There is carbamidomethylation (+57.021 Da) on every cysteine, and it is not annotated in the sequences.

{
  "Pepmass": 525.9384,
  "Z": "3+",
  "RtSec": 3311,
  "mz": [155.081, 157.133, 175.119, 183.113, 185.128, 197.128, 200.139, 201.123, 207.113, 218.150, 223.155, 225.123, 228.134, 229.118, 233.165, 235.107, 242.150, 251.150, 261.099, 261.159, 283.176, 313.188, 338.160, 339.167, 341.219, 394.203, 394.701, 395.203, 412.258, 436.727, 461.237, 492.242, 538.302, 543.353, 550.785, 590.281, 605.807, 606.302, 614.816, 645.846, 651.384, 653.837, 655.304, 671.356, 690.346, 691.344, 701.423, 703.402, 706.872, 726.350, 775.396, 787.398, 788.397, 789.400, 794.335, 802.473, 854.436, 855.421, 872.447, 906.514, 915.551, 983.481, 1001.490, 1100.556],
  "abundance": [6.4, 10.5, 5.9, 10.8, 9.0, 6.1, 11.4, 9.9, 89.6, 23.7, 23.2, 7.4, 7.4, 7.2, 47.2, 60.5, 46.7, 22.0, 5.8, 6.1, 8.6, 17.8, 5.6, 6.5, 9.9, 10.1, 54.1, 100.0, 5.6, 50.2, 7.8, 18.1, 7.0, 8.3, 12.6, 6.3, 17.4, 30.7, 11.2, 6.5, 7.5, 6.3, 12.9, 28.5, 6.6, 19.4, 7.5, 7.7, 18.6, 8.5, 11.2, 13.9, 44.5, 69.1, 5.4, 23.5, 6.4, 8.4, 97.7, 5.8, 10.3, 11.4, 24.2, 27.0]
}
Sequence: YALQVEPGKENEAK
Conf.: high, 99%
Elemental formula: C69H110N18O24
Theoretical neutral mass: 1574.7940 Da
Bond coverage: 10 of 13
Protein: Transcription termination/antitermination protein NusG (nusG, O67757)
Location: 14-27
Species: Aquifex aeolicus
Observed mass: 1574.793 Da
Termini: one end was not made by the enzyme
Residues the ladder does not order: G8-K9, N11-E12, A13-K14
Fragment ions:
* 872.45 = y8
* 207.11 = a2
* 235.11 = b2
* 436.73 = y8++
* 242.15 = int(LQ)
* 606.30 = b11-H2O++
* 671.36 = y12++
* 1100.56 = y10
* 1001.49 = y9
* 218.15 = y2
* 706.87 = y13++
* 492.24 = y9-H2O++
* 313.19 = int(ALQ)
* 605.81 = y11-H2O++
* 655.30 = int(PGKENE)
* 550.79 = y10++
* 200.14 = y2-H2O
* 983.48 = y9-H2O
* 614.82 = y11++
* 775.40 = y7
* 157.13 = int(AL-CO)
* 201.12 = y2-NH3
* 341.22 = int(LQV)
* 185.13 = int(AL)
* 283.18 = int(PGK)
* 855.42 = y8-NH3
* 461.24 = y4
* 228.13 = int(QV)
* 229.12 = int(VE)
* 155.08 = int(PG)
* 854.44 = y8-H2O
* 590.28 = y5
* 412.26 = int(ALQV)

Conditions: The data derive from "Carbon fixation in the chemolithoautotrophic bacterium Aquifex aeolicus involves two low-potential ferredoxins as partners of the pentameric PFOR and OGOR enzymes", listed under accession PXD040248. Sample from Aquifex aeolicus. Recorded for this sample: strain: VF5; material: cells; medium: SME mineral medium with thiosulfate under H2/CO2; time: late exponential phase; extract: total protein extract (5% SDS), S-Trap digestion. Digestion of the proteins employed trypsin. Setup: Q Exactive, HCD.